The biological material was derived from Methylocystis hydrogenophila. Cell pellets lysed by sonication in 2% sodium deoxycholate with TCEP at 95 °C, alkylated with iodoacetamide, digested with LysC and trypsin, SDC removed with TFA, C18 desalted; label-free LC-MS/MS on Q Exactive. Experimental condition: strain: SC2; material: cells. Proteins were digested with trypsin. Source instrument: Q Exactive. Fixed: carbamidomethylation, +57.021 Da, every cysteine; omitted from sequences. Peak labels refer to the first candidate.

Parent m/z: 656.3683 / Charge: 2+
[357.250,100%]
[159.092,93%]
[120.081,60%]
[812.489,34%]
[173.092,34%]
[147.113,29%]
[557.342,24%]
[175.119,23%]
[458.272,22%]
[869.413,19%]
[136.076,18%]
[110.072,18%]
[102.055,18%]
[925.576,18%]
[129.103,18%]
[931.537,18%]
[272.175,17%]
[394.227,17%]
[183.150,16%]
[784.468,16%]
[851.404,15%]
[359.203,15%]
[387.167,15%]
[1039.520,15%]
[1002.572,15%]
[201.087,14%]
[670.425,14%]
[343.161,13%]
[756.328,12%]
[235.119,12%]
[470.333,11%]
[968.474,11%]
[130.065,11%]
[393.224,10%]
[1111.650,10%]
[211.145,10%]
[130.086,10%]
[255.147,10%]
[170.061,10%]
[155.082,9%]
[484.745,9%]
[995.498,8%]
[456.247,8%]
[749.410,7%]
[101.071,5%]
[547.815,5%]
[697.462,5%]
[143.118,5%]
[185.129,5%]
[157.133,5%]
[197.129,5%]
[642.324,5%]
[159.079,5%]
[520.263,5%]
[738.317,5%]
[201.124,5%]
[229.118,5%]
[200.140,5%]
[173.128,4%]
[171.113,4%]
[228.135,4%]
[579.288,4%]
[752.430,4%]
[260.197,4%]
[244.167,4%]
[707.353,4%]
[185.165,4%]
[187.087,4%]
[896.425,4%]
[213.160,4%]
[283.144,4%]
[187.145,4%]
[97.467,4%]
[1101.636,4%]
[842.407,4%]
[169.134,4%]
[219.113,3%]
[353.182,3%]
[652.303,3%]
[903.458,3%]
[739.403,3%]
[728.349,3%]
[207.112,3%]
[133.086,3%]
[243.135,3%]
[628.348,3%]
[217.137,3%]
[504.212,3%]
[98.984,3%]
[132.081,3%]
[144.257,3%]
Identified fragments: {"y1": 147.113, "y2": 260.197, "y3": 357.250, "y4": 470.333, "y6": 697.462, "y7": 812.489, "y8": 925.576, "y9": 1111.650, "b2": 201.087, "b3": 387.167, "b7": 842.407, "y1-H2O": 129.103, "y1-NH3": 130.086, "y9-NH3++": 547.815, "a2": 173.092, "int(LDN)": 343.161, "int(LDNL)": 456.247, "Imm-E": 102.055, "Imm-W": 159.092}
Likeliest peptide: AEWLDNLIPIK
Confidence: 99%
PTMs: none; Elemental formula: C62H98N14O17; Error: -1.1 ppm; Bond coverage: 8 of 10; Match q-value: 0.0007; From protein: CocE/NonD family hydrolase (F7D13_01400, A0ABX6EE70); Precursor neutral mass: 1310.722 Da